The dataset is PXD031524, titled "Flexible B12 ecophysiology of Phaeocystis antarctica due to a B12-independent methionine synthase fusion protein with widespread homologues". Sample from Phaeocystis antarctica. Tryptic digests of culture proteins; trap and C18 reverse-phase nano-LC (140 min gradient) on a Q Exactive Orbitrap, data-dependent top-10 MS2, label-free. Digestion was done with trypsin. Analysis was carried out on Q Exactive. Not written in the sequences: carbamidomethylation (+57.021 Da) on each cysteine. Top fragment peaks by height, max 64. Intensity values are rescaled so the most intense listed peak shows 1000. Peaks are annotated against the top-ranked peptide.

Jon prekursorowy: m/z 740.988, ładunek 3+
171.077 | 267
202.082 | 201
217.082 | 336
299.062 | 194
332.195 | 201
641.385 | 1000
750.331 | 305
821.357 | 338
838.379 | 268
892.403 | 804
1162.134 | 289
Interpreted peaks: int. NS (202.082), b2 (217.082), y3 (332.195), y7 (750.331), y8 (821.357), y9 (892.403)
Match: TDNSEPNDKNDVAASSDENKA (90%)
Mods: none
Molecular formula: C86H137N27O42
Calculated monoisotopic mass: 2219.9414 Da
Cleavages seen: 5 of 20
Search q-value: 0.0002
Organism: Phaeocystis antarctica
Measured neutral mass: 2219.942 Da